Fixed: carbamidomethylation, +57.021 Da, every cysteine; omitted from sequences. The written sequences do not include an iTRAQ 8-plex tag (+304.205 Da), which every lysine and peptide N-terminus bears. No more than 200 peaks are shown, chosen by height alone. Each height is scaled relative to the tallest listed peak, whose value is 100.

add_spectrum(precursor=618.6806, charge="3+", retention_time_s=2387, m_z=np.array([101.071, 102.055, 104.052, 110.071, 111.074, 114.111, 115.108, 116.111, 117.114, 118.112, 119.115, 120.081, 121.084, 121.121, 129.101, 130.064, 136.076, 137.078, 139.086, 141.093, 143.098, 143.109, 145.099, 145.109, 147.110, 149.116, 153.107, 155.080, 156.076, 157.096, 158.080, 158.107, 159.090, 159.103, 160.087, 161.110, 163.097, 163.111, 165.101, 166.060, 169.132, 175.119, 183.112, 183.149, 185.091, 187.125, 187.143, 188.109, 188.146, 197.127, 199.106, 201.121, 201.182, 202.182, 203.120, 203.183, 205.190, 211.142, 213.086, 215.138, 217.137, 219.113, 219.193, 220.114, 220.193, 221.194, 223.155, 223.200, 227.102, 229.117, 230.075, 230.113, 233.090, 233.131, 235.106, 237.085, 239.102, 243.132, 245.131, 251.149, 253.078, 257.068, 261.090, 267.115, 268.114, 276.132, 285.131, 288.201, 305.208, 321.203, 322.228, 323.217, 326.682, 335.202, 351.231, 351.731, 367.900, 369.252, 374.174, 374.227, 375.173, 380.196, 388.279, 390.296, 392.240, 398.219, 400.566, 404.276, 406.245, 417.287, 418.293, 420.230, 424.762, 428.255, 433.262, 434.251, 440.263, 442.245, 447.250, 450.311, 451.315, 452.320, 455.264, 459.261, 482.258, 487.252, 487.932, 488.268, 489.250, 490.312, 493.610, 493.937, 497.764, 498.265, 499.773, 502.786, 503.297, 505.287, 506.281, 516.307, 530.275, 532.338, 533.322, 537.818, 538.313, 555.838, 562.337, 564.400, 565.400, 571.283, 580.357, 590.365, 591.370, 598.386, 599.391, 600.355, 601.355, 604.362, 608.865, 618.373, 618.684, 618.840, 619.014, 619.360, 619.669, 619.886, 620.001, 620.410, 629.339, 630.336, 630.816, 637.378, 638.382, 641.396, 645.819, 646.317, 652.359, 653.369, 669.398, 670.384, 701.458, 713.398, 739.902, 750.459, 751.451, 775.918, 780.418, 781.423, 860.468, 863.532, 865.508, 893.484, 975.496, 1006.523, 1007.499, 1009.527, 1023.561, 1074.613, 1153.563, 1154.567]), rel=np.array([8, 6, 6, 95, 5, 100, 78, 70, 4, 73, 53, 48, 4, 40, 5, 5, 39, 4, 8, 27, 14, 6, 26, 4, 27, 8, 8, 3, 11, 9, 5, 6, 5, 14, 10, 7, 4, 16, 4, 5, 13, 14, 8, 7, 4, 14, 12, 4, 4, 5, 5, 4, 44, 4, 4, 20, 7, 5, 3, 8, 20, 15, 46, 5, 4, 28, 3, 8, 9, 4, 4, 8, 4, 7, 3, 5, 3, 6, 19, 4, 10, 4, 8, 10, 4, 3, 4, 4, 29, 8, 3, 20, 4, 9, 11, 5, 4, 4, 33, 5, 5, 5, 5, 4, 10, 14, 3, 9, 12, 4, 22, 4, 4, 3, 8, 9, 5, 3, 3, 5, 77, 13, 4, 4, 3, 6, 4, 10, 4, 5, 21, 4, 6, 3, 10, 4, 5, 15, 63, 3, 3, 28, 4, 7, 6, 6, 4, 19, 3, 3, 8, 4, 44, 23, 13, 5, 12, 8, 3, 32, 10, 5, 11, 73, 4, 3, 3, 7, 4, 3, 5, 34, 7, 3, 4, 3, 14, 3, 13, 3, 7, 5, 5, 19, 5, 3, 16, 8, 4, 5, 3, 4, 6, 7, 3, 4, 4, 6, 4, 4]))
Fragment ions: 451.315: y1 +K, 564.400: y2 +L, 701.458: y3 +H, 351.231: y3²⁺, 424.762: y4²⁺ +F, 1074.613: y6 +PE, 537.818: y6²⁺, 434.251: b1 +E, 505.287: b2 +A, 652.359: b3 +F, 780.418: b4 +Q, 1006.523: b6 +PE, 1153.563: b7 +F, 645.819: b8²⁺ +H, 618.684: p³⁺, 101.071: Imm-Q, 102.055: Imm-E, 110.071: Imm-H, 114.111: tag reporter, 115.108: tag reporter, 116.111: tag reporter, 117.114: tag reporter, 118.112: tag reporter, 119.115: tag reporter, 121.121: tag reporter, 111.074: Imm-H+i, 351.731: y3²⁺+i, 452.320: y1+i, 565.400: y2+i, 619.014: p³⁺+i, 646.317: b8²⁺+i, 781.423: b4+i, 1154.567: b7+i
First choice: EAFQPEFHLK (99%)
Calculated mass: 1853.0297 Da; Precursor mass error: -5.2 ppm; Share of listed intensity explained: 33%; Bond coverage: 8 of 9; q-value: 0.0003; Taxon: Penaeus vannamei; Observed mass: 1853.020 Da

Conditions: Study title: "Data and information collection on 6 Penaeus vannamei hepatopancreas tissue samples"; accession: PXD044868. The specimen is from Penaeus vannamei. enzyme=trypsin. Note that the instrument was Q Exactive HF.